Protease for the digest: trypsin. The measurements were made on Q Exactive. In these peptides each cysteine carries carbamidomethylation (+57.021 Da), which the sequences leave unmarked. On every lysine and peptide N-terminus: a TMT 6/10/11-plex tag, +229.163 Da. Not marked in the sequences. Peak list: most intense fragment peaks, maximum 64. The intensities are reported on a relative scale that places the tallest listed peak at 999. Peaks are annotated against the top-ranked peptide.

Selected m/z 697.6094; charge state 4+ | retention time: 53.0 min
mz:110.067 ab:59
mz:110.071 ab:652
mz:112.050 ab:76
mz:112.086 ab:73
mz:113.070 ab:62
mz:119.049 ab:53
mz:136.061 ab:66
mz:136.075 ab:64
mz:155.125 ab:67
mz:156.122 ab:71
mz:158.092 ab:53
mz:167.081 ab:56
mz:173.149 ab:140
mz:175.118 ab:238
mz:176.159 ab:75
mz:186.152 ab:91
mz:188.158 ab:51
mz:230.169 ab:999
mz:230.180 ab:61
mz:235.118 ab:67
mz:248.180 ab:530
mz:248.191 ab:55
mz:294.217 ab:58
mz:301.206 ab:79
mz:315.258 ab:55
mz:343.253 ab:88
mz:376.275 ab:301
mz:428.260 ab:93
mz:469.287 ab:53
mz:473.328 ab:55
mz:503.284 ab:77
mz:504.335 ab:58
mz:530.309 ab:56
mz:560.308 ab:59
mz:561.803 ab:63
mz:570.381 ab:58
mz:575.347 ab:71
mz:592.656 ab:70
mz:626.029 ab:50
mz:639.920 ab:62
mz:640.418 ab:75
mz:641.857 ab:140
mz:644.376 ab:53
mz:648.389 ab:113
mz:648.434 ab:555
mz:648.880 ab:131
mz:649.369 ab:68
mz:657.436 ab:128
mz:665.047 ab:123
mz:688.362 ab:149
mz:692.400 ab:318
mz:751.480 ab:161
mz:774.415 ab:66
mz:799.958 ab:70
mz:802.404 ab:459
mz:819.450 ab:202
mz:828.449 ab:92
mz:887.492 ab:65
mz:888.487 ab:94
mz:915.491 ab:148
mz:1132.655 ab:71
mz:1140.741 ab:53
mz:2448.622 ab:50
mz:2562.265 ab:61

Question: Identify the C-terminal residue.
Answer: Arginine, written R.

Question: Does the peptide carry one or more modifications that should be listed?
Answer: Yes. The peptide carries the following: phosphorylation on S10.

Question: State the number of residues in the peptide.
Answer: 23 residues in total.

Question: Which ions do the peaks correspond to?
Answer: 175.118 (y1 +R) | 428.260 (y4 +PVG) | 751.480 (y7 +PLL) | 575.347 (y11(2+)) | 692.400 (y13(2+) +PH) | 343.253 (b1 +L) | 503.284 (b2 +C) | 560.308 (b3 +G) | 688.362 (b4 +Q) | 802.404 (b5 +N) | 915.491 (b6 +L) | 158.092 (y1-NH3) | 1132.655 (y11-NH3) | 819.450 (y16-H3PO4(2+)) | 315.258 (a1) | 774.415 (a5) | 887.492 (a6) | 110.071 (immonium H) | 112.086 (immonium R-NH3) | 230.169 (whole tag)

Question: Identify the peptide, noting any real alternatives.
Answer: {"LCGQNLHGQS[Phospho]PHGQGRPLLPVGR": "99%"}

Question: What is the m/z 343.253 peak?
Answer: That peak, m/z 343.253, is b1: the first residue (L), charge 1+.

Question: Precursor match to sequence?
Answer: The theoretical m/z is 697.6101, which gives an error of -1.1 ppm.

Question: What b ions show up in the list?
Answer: b1, b2, b3, b4, b5 and b6.